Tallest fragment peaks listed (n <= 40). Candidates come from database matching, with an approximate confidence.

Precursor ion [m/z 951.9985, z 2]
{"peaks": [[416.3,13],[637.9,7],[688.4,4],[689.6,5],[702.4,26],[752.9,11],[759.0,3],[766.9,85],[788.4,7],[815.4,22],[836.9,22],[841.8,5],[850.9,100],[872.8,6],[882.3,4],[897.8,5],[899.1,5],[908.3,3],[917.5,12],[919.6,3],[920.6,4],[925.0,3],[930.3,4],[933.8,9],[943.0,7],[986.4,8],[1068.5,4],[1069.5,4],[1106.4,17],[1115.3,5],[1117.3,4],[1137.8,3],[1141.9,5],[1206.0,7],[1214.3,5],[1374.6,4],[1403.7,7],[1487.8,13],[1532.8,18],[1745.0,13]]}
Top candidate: [TMT6plex]-ADSWVEK[TMT6plex]EEPAPS (prob. 99%)
PTMs: a TMT 6/10/11-plex tag on the N-terminus and a TMT 6/10/11-plex tag on K7
Elemental formula: C79[13C]8H133N17[15N]2O28
Calculated monoisotopic mass: 1901.9777 Da
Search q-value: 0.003
Source protein: Cell cycle and apoptosis regulator protein 2 (CCAR2, Q8N163)
Taxon: Homo sapiens
Precursor neutral mass: 1901.982 Da
Order not fixed by the main ion series: A1-D2, S3-V5, P12-S13
Explained peaks: {"416.3": "b2+", "637.9": "b7++", "702.4": "b8++", "766.9": "b9++", "788.4": "b5+", "815.4": "b10++", "850.9": "b11++", "917.5": "b6+", "943.0": "prec-H2O++", "1403.7": "b8+", "1487.8": "y11+", "1532.8": "b9+"}

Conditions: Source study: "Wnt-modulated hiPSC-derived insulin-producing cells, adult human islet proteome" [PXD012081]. Organism(s): Homo sapiens. Digestion of the proteins employed trypsin. Fragmentation by CID; spectra measured on Orbitrap Fusion. Fragments were measured at unit resolution, so match them within 0.5 m/z.